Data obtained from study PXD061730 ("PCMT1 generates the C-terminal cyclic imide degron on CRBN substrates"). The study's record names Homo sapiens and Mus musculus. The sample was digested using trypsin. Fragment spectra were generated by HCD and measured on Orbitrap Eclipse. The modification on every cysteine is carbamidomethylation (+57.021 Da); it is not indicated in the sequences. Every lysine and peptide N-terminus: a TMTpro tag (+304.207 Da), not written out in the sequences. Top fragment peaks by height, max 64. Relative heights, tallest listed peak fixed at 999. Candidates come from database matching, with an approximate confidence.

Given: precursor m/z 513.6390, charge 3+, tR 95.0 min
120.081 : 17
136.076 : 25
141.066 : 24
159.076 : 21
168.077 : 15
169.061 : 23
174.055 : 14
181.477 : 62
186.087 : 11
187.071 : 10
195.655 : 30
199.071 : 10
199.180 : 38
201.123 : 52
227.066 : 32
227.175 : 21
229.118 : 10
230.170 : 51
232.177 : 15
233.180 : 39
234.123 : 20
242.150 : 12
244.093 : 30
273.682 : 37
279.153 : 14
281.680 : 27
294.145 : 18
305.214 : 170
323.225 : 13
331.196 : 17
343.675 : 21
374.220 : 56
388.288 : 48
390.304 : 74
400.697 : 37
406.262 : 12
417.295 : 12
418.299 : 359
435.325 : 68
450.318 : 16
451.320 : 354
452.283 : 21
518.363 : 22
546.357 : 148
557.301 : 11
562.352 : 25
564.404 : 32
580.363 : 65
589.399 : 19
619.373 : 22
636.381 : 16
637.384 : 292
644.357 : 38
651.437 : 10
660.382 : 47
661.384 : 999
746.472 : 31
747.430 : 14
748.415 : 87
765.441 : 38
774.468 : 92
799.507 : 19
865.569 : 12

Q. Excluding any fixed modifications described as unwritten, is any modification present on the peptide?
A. None to report.

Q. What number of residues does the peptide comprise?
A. 8 residues in total.

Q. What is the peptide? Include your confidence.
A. LQDLQGEK
Confidence: high, 99%
Alternative assignments: none close

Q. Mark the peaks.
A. b3 661.384; b1 418.299; y1 451.320; y3 637.384; cleaved tag 305.214; b2 546.357; b4 774.468; y4-NH3 748.415; a1 390.304; y2 580.363; y4-H2O++ 374.220; int DL-CO 201.123; y4 765.441; b3-NH3 644.357; a4 746.472; int QD 244.093; y2-H2O++ 281.680; y2-H2O 562.352; int GE-H2O 169.061; y3-H2O 619.373; a2 518.363; int GE-CO 159.076; y4-H2O 747.430; int LQ 242.150; int QG 186.087; int GE 187.071; int DL 229.118

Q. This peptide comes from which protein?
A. Protein diaphanous homolog 1 (DIAPH1, O60610, Homo sapiens), residues 513 to 520; the same sequence is also encoded elsewhere (other genes: 1).